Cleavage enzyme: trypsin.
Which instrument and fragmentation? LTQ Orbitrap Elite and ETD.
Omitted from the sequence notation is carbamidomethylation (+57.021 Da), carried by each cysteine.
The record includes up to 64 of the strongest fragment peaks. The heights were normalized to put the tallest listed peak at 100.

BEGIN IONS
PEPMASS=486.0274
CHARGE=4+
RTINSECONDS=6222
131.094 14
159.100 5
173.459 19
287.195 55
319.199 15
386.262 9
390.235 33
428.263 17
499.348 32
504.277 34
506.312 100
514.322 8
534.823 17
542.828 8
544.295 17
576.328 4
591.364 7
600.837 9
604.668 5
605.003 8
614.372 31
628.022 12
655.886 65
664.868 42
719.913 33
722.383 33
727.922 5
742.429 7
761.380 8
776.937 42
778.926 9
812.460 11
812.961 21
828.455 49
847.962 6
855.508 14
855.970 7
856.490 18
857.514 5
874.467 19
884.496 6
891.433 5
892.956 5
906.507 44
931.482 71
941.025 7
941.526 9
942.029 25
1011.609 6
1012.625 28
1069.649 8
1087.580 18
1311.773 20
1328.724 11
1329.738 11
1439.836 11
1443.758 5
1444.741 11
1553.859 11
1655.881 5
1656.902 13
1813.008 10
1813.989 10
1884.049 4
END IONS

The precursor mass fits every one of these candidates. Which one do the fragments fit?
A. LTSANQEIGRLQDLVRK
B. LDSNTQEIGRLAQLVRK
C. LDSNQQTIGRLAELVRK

A fits best. Match counts for c and z ions: 34 for A, 11 for B and 11 for C.

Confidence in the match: near certain, 99%
Fragment ions: z1 = 131.094, z2 = 287.195, c3 = 319.199, z3 = 386.262, c4 = 390.235, z7++ = 428.263, z4 = 499.348, c5 = 504.277, z8++ = 506.312, z9++ = 534.823, c10++ = 544.295, z10++ = 591.364, c11++ = 600.837, c16+++ = 604.668, c16+++ iso1 = 605.003, z5 = 614.372, z11++ = 655.886, c12++ = 664.868, z12++ = 719.913, c13++ = 722.383, z6 = 742.429, c7 = 761.380, z13++ = 776.937, c14++ = 778.926, z14++ = 812.460, z14++ iso1 = 812.961, c15++ = 828.455, z7 = 855.508, z15++ = 855.970, c8 = 874.467, c16++ = 906.507, c9 = 931.482, z8 = 1011.609, z8+H = 1012.625, z9+H = 1069.649, c10 = 1087.580, z11+H = 1311.773, c12 = 1328.724, c12 iso1 = 1329.738, z12+H = 1439.836, c13 = 1443.758